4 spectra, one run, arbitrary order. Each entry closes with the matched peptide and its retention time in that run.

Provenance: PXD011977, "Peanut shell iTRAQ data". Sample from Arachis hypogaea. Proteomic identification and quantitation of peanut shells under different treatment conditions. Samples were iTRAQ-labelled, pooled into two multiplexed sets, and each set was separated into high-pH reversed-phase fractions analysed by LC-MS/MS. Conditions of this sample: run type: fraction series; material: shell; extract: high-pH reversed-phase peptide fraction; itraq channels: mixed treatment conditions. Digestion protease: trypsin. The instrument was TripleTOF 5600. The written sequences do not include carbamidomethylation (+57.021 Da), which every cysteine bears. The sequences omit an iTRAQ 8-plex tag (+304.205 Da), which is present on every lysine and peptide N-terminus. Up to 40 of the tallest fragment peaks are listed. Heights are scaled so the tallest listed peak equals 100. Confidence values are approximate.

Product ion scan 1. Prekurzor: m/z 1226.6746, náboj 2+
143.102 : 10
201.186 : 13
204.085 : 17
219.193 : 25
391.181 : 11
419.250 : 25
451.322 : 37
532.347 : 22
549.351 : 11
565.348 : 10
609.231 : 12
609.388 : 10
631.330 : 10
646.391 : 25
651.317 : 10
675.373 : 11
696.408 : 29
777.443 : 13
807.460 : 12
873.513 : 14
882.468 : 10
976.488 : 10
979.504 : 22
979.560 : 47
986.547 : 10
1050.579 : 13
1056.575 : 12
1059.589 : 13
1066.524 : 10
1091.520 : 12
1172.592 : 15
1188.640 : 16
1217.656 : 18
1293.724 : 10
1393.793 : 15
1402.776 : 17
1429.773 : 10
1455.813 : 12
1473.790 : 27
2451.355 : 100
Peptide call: NLNLNWELTAPWSGTK, 99%
Peak annotations: y6 (979.560), y1 (451.322), y4 (696.408), b10 (1473.790), b1 (419.250), b3 (646.391), b2 (532.347), prec-H2O++ (1217.656), b9 (1402.776), b7 (1188.640), y10 (1393.793), b5 (873.513), y7 (1050.579), b6 (1059.589), b10-H2O (1455.813), y3 (609.388), y5 (882.468)
Retention time: 43.1 min

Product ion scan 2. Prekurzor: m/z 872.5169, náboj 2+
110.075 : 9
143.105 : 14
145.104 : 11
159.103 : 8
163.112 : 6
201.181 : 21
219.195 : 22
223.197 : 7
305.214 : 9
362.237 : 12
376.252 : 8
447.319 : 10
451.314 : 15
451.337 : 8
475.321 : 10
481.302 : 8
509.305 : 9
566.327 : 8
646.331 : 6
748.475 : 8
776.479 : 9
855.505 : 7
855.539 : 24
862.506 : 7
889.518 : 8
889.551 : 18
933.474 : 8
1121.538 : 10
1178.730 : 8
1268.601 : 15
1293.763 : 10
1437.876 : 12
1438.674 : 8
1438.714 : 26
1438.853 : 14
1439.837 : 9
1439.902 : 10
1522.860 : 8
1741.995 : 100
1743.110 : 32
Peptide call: GFGPLLPGHLK, 99%
Peak annotations: y5 (855.539), b6 (889.551), y1 (451.314), b1 (362.237), b10 (1293.763), b2 (509.305), b5 (776.479), tag ion (305.214), b3 (566.327), a5 (748.475), a2 (481.302)
Retention time: 23.0 min

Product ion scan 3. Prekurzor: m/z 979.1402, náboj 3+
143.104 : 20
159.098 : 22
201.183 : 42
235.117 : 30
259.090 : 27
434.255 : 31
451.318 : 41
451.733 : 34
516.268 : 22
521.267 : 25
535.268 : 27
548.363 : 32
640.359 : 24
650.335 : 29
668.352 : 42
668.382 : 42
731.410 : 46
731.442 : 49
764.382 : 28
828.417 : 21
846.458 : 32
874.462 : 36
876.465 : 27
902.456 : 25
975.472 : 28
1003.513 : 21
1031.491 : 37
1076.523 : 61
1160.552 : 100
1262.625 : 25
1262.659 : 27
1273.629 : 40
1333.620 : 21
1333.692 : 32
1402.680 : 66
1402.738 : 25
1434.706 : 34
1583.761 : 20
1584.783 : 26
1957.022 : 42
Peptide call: ESFPHEELEVTAWTEDGLIMAAR, 99%
Peak annotations: b7 (1160.552), b9 (1402.680), y10 (1076.523), y7 (731.410), b3 (668.352), b8 (1273.629), b6 (1031.491), a5 (874.462), b5++ (451.733), y13 (1434.706), y12 (1333.692), y8 (846.458), b1 (434.255), int(PH) (235.117), b3-H2O (650.335), y9 (975.472), int(EE) (259.090), b11-H2O (1584.783), y11 (1262.625), b2 (521.267), b5 (902.456), a3 (640.359), y3++ (159.098), b6++ (516.268), y8-H2O (828.417), a6 (1003.513)
Retention time: 48.7 min

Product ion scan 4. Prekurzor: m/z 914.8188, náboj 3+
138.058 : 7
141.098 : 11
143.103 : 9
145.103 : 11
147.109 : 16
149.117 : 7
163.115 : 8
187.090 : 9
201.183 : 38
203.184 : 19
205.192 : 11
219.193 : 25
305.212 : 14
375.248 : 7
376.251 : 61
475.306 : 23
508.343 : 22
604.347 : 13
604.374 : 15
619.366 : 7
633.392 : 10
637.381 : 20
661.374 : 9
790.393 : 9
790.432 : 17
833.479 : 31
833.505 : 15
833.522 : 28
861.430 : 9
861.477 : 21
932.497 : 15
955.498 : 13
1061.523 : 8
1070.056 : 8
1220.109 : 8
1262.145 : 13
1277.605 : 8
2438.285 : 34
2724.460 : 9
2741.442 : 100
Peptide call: AVEGEAAESEAEKPVEGK, 99%
Peak annotations: b1 (376.251), b2 (475.306), y2 (508.343), b6 (861.477), y3 (637.381), b5 (790.432), b7 (932.497), b3 (604.374), y5 (833.505), tag ion (305.212), b13++ (955.498), y6++ (633.392), b4 (661.374), y15++ (1070.056), b8 (1061.523), b10 (1277.605), y3-H2O (619.366)
Retention time: 11.7 min